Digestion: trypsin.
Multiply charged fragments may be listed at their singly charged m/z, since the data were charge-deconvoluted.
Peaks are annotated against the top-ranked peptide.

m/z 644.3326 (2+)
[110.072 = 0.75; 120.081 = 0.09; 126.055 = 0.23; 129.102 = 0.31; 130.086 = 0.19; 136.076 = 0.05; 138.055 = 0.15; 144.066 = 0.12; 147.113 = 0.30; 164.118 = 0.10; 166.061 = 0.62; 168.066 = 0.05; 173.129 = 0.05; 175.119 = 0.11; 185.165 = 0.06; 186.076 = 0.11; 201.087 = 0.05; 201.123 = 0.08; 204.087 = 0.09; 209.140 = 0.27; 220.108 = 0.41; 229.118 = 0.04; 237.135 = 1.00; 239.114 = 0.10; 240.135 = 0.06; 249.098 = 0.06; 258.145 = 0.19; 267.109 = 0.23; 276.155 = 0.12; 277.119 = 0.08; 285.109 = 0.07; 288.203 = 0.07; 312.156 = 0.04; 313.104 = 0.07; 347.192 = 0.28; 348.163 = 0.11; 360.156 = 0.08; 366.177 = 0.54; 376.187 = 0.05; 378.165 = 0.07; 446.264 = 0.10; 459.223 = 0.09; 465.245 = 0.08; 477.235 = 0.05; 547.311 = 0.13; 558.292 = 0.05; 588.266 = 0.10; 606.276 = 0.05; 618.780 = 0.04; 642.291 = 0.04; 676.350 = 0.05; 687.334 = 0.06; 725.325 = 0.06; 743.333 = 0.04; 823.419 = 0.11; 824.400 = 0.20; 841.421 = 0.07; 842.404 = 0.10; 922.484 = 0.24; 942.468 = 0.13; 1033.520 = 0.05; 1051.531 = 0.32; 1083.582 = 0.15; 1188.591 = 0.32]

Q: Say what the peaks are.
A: 110.072 (immonium H), 120.081 (immonium F), 129.102 (y(1)-H2O), 130.086 (y(1)-NH3), 147.113 (y(1)), 173.129 (int(TV-CO)), 201.087 (int(AE)), 201.123 (int(TV)), 209.140 (a(2)), 229.118 (int(EV)), 237.135 (b(2)), 239.114 (int(HE-CO)), 249.098 (int(HE-H2O)), 258.145 (y(2)-H2O), 267.109 (int(HE)), 276.155 (y(2)), 277.119 (int(FE)), 347.192 (y(3)), 348.163 (b(3)-H2O), 360.156 (int(FET-H2O)), 366.177 (b(3)), 376.187 (int(EVF)), 378.165 (int(FET)), 446.264 (y(4)), 465.245 (b(4)), 477.235 (int(VFET)), 547.311 (y(5)), 676.350 (y(6)), 823.419 (y(7)), 824.400 (b(7)-H2O), 842.404 (b(7)), 922.484 (y(8)), 1033.520 (y(9)-H2O), 1051.531 (y(9)), 1188.591 (y(10))

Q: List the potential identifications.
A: VHEVFETVAEK
Posterior probability: 99%
Competing matches: n/a

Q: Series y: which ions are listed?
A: y1, y2, y3, y4, y5, y6, y7, y8, y9 and y10.

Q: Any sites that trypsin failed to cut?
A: None present.

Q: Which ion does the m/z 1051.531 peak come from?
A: The peak at m/z 1051.531 belongs to y(9), i.e. the last 9 residues (EVFETVAEK), charge 1+.

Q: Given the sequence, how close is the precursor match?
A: By calculation the m/z is 644.3326, which means an error of 0.0 ppm.